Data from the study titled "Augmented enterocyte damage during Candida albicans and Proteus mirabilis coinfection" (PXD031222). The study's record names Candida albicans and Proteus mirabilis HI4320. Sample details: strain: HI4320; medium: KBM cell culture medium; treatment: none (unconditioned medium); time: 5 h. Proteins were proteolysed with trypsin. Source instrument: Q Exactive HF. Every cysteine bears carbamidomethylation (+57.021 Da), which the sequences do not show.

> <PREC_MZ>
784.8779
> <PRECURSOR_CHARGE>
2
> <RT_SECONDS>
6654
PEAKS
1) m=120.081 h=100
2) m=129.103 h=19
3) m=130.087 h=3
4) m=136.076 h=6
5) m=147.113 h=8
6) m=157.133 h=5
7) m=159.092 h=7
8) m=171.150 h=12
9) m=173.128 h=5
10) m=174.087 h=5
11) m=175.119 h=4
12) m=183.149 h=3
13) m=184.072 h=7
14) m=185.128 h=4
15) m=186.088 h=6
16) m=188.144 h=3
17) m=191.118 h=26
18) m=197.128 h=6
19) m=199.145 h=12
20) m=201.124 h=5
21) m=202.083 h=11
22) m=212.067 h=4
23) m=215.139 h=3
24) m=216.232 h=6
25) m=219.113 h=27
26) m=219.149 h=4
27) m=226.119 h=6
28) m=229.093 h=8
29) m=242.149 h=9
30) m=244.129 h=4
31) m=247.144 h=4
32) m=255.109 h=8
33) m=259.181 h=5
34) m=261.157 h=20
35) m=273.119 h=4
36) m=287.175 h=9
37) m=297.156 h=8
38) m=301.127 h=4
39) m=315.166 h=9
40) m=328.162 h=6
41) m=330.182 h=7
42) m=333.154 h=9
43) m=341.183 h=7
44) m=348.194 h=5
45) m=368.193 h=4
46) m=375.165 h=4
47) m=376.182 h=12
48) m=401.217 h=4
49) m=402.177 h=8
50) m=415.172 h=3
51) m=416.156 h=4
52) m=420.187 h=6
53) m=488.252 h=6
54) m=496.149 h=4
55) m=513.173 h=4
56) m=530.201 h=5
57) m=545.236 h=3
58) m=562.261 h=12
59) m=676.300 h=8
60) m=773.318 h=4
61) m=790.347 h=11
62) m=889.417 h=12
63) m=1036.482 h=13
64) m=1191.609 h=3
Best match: FANSLFVNNWDNK (confidence 99%)
PTMs: none | Theoretical neutral mass: 1567.7419 Da | Mass error: -0.4 ppm | Matched intensity: 76% | Taxon: Proteus mirabilis | Precursor neutral mass: 1567.741 Da
Ions assigned:
y1	147.113
y2	261.157
y3	376.182
y4	562.261
y5	676.300
y6	790.347
y7	889.417
y8	1036.482
b2	219.113
b3	333.154
b4	420.187
y1-H2O	129.103
y1-NH3	130.087
y2-NH3	244.129
y4-NH3	545.236
y6-NH3	773.318
b4-H2O	402.177
a2	191.118
SL-CO internal	173.128
NS-CO internal	174.087
NS-H2O internal	184.072
AN internal	186.088
SL internal	201.124
NS internal	202.083
FV-CO internal	219.149
NN internal	229.093
FV internal	247.144
ANS-H2O internal	255.109
ANS internal	273.119
NSL-H2O internal	297.156
NW internal	301.127
NSL internal	315.166
VNN internal	328.162
SLF-H2O internal	330.182
SLF internal	348.194
NNW internal	415.172
NWD internal	416.156
NNWD internal	530.201
immonium F	120.081
immonium W	159.092